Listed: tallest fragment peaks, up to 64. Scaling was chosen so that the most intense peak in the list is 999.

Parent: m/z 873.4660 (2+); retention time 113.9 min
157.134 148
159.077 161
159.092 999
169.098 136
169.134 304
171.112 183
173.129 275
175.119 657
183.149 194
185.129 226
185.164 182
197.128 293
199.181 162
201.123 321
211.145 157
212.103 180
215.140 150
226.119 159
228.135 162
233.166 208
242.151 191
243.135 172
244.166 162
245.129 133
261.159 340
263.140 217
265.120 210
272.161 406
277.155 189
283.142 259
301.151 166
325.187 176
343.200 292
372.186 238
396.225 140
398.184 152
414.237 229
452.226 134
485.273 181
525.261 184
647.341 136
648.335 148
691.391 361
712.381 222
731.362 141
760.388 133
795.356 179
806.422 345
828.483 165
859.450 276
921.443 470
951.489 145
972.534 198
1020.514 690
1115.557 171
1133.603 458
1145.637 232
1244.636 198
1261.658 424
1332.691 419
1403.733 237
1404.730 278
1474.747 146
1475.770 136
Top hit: SAIAAAQLVDDAFNLAR
Confidence: near certain
Modified residues: none
Chemical formula: C76H124N22O25
Monoisotopic mass: 1744.9108 Da
Bond coverage: 11 of 16
Residues the ladder does not order: S1-A2, A12-A16
Assigned peaks:
157.134 148 n/a
159.077 161 b2
159.092 999 n/a
169.098 136 n/a
169.134 304 n/a
171.112 183 n/a
173.129 275 n/a
175.119 657 y1
183.149 194 n/a
185.129 226 n/a
185.164 182 n/a
197.128 293 n/a
199.181 162 n/a
201.123 321 n/a
211.145 157 n/a
212.103 180 n/a
215.140 150 n/a
226.119 159 n/a
228.135 162 n/a
233.166 208 n/a
242.151 191 n/a
243.135 172 n/a
244.166 162 a3
245.129 133 n/a
261.159 340 n/a
263.140 217 n/a
265.120 210 n/a
272.161 406 b3
277.155 189 n/a
283.142 259 n/a
301.151 166 n/a
325.187 176 b4-H2O
343.200 292 b4
372.186 238 n/a
396.225 140 b5-H2O
398.184 152 n/a
414.237 229 b5
452.226 134 y8-H2O^2
485.273 181 b6
525.261 184 n/a
647.341 136 n/a
648.335 148 n/a
691.391 361 y6
712.381 222 n/a
731.362 141 n/a
760.388 133 n/a
795.356 179 n/a
806.422 345 y7
828.483 165 n/a
859.450 276 n/a
921.443 470 y8
951.489 145 n/a
972.534 198 n/a
1020.514 690 y9
1115.557 171 n/a
1133.603 458 y10
1145.637 232 n/a
1244.636 198 y11-NH3
1261.658 424 y11
1332.691 419 y12
1403.733 237 y13
1404.730 278 y13 iso1
1474.747 146 n/a
1475.770 136 n/a

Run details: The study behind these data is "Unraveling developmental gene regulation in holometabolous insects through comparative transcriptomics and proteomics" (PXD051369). organism=Bombyx mori. The protease here was trypsin. The mass spectrometer used was Orbitrap Exploris 480, with HCD as the fragmentation method.